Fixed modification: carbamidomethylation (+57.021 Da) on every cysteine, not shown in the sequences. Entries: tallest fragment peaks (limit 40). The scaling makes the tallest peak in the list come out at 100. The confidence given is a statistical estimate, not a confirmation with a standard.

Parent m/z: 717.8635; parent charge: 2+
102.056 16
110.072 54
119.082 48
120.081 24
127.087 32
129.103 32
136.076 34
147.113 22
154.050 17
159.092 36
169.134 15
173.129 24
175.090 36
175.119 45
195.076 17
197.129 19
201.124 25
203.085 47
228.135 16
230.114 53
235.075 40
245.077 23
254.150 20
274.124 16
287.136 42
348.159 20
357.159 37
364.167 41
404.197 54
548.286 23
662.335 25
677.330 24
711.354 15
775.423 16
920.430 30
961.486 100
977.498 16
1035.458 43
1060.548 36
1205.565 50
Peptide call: AMATVGEISDALEK
ID confidence: firm
PTMs: none
Calculated mass: 1433.7072 Da
Error: +3.7 ppm
Explained intensity: 30%
Backbone bonds with an ion: 7 of 13
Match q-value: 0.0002
From protein: methylmalonyl-CoA mutase (mutB, A0ABY3YUR5)
Species: Streptomyces rimosus
Measured neutral mass: 1433.712 Da
Peak identities: 147.113: y1 +K; 662.335: y6; 775.423: y7 +I; 961.486: y9 +GE; 1060.548: y10 +V; 203.085: b2 +AM; 274.124: b3 +A; 129.103: y1-H2O; 357.159: b4-H2O; 175.090: a2; 102.056: immonium E

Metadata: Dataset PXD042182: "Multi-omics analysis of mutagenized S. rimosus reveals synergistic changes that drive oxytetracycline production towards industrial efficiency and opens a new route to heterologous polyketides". Biological source: Streptomyces rimosus subsp. rimosus. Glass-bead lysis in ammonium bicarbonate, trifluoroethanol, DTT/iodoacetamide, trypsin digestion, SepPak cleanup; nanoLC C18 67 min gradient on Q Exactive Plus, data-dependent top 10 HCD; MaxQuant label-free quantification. The sample: material: cells. Proteolytic enzyme: trypsin. Charge deconvolution was applied to those fragments whose charge was readable.